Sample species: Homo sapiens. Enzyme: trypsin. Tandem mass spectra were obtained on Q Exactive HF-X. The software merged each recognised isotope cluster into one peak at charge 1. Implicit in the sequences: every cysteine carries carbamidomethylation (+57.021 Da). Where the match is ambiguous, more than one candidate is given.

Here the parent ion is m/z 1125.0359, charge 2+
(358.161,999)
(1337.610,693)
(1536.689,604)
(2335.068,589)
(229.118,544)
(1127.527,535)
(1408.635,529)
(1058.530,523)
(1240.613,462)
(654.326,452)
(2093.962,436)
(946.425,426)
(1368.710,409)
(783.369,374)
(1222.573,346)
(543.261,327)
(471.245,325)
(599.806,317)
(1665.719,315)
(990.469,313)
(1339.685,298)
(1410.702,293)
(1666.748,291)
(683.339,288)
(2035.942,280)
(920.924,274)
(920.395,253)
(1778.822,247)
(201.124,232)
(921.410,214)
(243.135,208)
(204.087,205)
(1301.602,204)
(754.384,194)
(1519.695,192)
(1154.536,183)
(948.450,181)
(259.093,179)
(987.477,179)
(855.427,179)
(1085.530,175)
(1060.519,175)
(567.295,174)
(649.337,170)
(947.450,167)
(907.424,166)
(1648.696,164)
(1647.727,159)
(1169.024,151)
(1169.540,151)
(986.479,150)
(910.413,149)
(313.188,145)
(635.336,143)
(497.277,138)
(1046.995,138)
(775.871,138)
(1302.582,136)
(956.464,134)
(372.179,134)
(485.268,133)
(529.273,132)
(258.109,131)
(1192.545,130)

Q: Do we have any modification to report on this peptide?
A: Yes. Modification(s): a SILAC label on K19.

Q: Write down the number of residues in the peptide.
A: 19 residues in total.

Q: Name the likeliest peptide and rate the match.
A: VEEILEQADYLYESGETEK(+4) (confidence 0.99)

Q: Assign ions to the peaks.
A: [(358.16, "b(3)"), (1337.61, "y(11)"), (1536.69, "y(13)"), (229.12, "b(2)"), (1408.64, "y(12)"), (654.33, "y(6)"), (946.43, "y(8)"), (783.37, "y(7)"), (1222.57, "y(10)"), (471.25, "b(4)"), (1665.72, "y(14)"), (1778.82, "y(15)"), (201.12, "a(2)"), (1519.70, "y(13)-NH3"), (567.30, "y(5)"), (1648.70, "y(14)-NH3"), (1647.73, "y(14)-H2O"), (372.18, "internal EEI")]